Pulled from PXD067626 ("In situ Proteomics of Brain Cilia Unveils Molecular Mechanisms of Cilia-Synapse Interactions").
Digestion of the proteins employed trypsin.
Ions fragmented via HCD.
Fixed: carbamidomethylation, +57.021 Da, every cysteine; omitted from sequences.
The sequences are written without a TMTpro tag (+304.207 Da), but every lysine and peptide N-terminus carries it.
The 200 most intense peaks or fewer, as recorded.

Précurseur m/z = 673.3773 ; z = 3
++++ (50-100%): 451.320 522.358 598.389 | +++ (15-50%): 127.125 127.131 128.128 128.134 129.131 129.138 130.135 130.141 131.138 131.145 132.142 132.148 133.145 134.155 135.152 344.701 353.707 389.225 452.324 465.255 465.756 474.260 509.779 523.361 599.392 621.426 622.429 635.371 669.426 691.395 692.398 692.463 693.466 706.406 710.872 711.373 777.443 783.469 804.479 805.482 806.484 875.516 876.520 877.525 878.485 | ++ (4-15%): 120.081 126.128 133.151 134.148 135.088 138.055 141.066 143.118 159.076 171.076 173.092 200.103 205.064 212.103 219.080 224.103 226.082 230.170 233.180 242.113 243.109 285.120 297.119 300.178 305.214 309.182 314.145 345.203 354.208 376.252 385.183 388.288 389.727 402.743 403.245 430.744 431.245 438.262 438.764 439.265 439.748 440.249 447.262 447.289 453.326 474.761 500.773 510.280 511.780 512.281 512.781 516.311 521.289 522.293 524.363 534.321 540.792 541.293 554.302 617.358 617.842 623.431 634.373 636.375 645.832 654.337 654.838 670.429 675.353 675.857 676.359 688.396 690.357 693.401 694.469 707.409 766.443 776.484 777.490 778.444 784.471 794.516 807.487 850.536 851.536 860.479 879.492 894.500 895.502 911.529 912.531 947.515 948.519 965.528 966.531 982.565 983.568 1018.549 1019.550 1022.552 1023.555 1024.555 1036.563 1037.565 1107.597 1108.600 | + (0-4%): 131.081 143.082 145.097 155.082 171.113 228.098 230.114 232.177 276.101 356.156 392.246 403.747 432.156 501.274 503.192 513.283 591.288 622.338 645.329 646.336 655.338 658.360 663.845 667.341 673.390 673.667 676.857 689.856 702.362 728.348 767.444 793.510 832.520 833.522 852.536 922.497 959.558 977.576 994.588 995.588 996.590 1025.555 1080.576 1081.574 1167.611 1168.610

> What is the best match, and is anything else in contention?
AASTAATSAAQNAFK (almost certain, 99%)

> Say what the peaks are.
* 451.320 = y_1
* 598.389 = y_2
* 669.426 = y_3
* 783.469 = y_4
* 911.529 = y_5
* 982.565 = y_6
* 376.252 = b_1
* 447.289 = b_2
* 534.321 = b_3
* 635.371 = b_4
* 706.406 = b_5
* 777.443 = b_6
* 878.485 = b_7
* 965.528 = b_8
* 1036.563 = b_9
* 1107.597 = b_10
* 766.443 = y_4-NH3
* 894.500 = y_5-NH3
* 516.311 = b_3-H2O
* 617.358 = b_4-H2O
* 688.396 = b_5-H2O
* 860.479 = b_7-H2O
* 947.515 = b_8-H2O
* 1018.549 = b_9-H2O
* 212.103 = internal-SAA-H2O
* 230.114 = internal-SAA
* 314.145 = internal-AQN
* 385.183 = internal-AAQN
* 120.081 = F immonium
* 305.214 = intact tag
* 126.128 = reporter
* 127.125 = reporter
* 127.131 = reporter
* 128.128 = reporter
* 128.134 = reporter
* 129.131 = reporter
* 129.138 = reporter
* 130.135 = reporter
* 130.141 = reporter
* 131.138 = reporter
* 131.145 = reporter
* 132.142 = reporter
* 132.148 = reporter
* 133.145 = reporter
* 133.151 = reporter
* 134.148 = reporter
* 134.155 = reporter
* 135.152 = reporter
* 452.324 = y_1 13C
* 453.326 = y_1 13C2
* 599.392 = y_2 13C
* 636.375 = b_4 13C
* 670.429 = y_3 13C
* 707.409 = b_5 13C
* 767.444 = y_4-NH3 13C
* 778.444 = b_6 13C
* 784.471 = y_4 13C
* 879.492 = b_7 13C
* 895.502 = y_5-NH3 13C
* 912.531 = y_5 13C
* 948.519 = b_8-H2O 13C
* 966.531 = b_8 13C
* 983.568 = y_6 13C
* 1019.550 = b_9-H2O 13C
* 1037.565 = b_9 13C
* 1108.600 = b_10 13C

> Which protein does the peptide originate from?
Secretory carrier-associated membrane protein 1 (Scamp1, Q8K021), residues 320 to 334.

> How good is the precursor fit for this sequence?
Calculated m/z: 673.3769; error: +0.6 ppm.